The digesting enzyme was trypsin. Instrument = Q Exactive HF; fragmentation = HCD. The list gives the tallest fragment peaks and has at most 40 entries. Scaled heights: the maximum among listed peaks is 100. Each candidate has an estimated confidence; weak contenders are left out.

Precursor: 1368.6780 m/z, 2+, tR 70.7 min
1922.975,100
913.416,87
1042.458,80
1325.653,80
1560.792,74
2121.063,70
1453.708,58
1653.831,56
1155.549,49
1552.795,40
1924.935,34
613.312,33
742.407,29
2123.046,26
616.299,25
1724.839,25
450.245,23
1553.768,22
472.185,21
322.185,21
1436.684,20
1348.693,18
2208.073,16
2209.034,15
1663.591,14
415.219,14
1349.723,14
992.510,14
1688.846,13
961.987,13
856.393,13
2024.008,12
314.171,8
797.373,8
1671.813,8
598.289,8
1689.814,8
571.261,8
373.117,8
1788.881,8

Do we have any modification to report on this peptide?
Modifications to report: none.

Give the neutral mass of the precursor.
That works out to 2735.341 Da: (m/z − 1.00728) × 2.

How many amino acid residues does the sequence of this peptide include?
25 residues long.

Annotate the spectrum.
322.185: y2 +FR; 450.245: y3 +Q; 613.312: y4 +Y; 856.393: y6 +NE; 913.416: y7 +G; 1042.458: y8 +E; 1155.549: y9 +I; 1325.653: y11 +GL; 1453.708: y12 +Q; 1552.795: y13 +V; 1653.831: y14 +T; 1724.839: y15 +A; 1922.975: y17 +PT; 961.987: y17++; 2024.008: y18 +T; 2121.063: y19 +P; 2208.073: y20 +S; 314.171: b3 +ALE; 415.219: b4 +T; 616.299: b6 +NS; 1436.684: y12-NH3; 598.289: b6-H2O; 797.373: b8-NH3

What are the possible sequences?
{"ALETNSPTPTATVQGLIEGNEYQFR": "99%"}

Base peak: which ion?
The peak at m/z 1922.975 is the ion y17, which here means the last 17 residues (PTATVQGLIEGNEYQFR), charge 1+.

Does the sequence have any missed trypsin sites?
The peptide contains none.

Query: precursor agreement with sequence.
Taking 1368.6774 as the calculated m/z, the error equals +0.4 ppm.